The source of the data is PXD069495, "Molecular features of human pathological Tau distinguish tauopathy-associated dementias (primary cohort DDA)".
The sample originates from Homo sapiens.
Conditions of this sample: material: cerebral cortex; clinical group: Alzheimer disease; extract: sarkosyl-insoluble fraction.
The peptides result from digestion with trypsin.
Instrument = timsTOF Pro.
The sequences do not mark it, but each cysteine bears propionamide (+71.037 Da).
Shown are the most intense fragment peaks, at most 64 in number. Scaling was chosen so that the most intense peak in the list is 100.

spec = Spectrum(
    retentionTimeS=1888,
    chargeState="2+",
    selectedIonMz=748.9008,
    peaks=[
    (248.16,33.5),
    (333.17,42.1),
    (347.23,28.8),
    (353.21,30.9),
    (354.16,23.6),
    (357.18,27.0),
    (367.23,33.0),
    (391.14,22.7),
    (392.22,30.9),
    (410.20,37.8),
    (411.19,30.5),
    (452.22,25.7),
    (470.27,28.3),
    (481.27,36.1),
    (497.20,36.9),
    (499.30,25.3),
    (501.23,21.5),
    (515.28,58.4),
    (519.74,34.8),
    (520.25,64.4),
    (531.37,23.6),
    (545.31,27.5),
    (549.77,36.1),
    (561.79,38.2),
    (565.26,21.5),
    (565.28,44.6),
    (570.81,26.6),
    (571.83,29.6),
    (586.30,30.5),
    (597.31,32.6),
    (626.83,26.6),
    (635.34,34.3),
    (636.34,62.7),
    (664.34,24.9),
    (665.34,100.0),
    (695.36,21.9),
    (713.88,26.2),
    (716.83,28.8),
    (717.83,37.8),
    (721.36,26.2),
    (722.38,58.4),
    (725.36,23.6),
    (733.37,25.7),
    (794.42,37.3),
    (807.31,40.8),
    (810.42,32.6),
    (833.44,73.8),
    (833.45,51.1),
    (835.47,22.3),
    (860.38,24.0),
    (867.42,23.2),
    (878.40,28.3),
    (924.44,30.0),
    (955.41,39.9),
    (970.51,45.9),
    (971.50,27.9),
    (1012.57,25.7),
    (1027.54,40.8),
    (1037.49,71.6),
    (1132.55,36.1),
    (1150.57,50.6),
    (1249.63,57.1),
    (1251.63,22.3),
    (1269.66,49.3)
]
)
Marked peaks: 248.16 y2 +TK, 347.23 y3 +V, 833.45 y8, 970.51 y9 +H, 1027.54 y10 +G, 570.81 y11++ +L, 1269.66 y12 +E, 635.34 y12++, 357.18 b3 +VQE, 470.27 b4 +L, 664.34 b6 +GH, 721.36 b7 +G, 1037.49 b10 +CAA, 1150.57 b11 +L, 1249.63 b12 +V, 1251.63 y12-H2O, 626.83 y12-NH3++, 878.40 b8-NH3, 1132.55 b11-H2O, 636.34 a6
Best hit: VQELGHGCAALVTK [99%]
PTMs: only the fixed ones
Elemental formula: C64H109N19O20S
Share of listed intensity explained: 33%
Bond coverage: 9 of 13
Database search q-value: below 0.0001
Taxon: Homo sapiens
Neutral mass: 1495.787 Da
Order not fixed by the main ion series: V1-Q2, C8-A10, T13-K14